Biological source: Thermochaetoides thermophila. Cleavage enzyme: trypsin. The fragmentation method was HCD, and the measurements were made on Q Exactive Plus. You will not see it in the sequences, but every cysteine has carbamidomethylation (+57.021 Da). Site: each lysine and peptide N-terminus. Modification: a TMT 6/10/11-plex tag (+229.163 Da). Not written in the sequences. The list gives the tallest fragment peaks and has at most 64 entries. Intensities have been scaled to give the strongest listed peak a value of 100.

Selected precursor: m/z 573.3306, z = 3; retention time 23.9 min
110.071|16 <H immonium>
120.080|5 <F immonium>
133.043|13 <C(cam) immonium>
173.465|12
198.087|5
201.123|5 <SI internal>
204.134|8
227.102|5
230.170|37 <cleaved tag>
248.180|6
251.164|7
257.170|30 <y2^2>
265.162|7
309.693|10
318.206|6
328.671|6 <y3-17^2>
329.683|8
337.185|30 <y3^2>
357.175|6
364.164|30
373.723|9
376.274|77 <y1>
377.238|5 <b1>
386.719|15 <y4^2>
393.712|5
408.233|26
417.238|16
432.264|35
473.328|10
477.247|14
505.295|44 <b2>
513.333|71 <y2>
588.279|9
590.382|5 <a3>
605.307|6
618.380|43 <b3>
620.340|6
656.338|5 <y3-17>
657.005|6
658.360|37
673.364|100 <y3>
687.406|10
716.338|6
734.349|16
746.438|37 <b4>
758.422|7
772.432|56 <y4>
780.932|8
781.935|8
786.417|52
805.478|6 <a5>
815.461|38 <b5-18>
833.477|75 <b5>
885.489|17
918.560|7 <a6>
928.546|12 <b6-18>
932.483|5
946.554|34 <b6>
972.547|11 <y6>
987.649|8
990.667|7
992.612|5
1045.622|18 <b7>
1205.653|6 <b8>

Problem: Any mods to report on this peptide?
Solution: Modifications to report: none.

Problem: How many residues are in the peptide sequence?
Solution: It has 10 residues.

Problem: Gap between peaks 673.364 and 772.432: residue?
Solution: The gap amounts to 99.068; the matching residue is valine (V) at residue mass 99.068.

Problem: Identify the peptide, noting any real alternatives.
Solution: FQLQSIVCHK
Chance of being right: 0.99

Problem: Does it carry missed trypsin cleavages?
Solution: No site was missed.

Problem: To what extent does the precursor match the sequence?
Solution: The m/z calculates to 573.3323, so the error is -3.0 ppm.

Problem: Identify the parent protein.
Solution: Ubiquitin carboxyl-terminal hydrolase (CTHT_0047410, G0S9W4, Chaetomium thermophilum), residues 713 to 722.

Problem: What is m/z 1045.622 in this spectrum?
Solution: The peak at m/z 1045.622 belongs to b7, i.e. the first 7 residues (FQLQSIV), charge 1+.